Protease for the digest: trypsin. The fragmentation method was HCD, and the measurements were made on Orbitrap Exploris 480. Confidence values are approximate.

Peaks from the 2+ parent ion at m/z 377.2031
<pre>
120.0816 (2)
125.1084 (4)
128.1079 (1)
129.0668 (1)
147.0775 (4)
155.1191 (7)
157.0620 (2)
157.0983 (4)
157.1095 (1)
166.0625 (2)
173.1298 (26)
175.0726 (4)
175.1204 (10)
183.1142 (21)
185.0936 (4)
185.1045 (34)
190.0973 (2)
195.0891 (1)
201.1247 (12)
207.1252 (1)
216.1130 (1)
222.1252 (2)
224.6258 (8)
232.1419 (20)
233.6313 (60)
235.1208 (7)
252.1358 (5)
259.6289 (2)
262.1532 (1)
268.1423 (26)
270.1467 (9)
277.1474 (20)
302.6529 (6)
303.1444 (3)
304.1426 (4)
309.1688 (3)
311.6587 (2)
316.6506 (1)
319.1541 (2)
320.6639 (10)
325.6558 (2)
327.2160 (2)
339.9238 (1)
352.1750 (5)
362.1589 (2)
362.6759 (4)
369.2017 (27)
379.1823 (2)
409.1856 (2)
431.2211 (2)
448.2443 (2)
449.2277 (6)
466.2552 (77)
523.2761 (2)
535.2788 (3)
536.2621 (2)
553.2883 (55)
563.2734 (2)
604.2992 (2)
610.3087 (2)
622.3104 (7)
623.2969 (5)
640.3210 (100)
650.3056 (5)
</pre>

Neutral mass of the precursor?
Result 752.392 Da; calc: (m/z − 1.00728) × 2.

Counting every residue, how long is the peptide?
Length: 7 residues.

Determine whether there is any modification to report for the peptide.
No, there is none to report.

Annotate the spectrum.
internal SS-CO: 147.0775
internal SS-H2O: 157.0620
internal SP-CO: 157.0983
y1-H2O: 157.1095
a2: 173.1298
internal SS: 175.0726
y1: 175.1204
b2-H2O: 183.1142
internal SP: 185.0936
internal HG: 195.0891
b2: 201.1247
internal PH-CO: 207.1252
y2: 232.1419
y4++: 233.6313
internal PH: 235.1208
y5-H2O++: 268.1423
b3-H2O: 270.1467
y5++: 277.1474
y6-H2O++: 311.6587
y6++: 320.6639
y3-NH3: 352.1750
y3: 369.2017
internal SSPH: 409.1856
y4-H2O: 448.2443
y4-NH3: 449.2277
y4: 466.2552
y5-H2O: 535.2788
y5-NH3: 536.2621
y5: 553.2883
y6-H2O: 622.3104
y6-NH3: 623.2969
y6: 640.3210

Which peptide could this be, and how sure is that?
1. LSSPHGR (99%)

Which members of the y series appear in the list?
y1, y2, y3, y4, y5 and y6.

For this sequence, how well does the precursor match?
That is an error of -1.7 ppm, since the calculated m/z is 377.2037.

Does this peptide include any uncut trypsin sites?
None were missed.

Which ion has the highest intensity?
The annotation at m/z 640.3210 is y6, which stands for the last 6 residues (SSPHGR), charge 1+.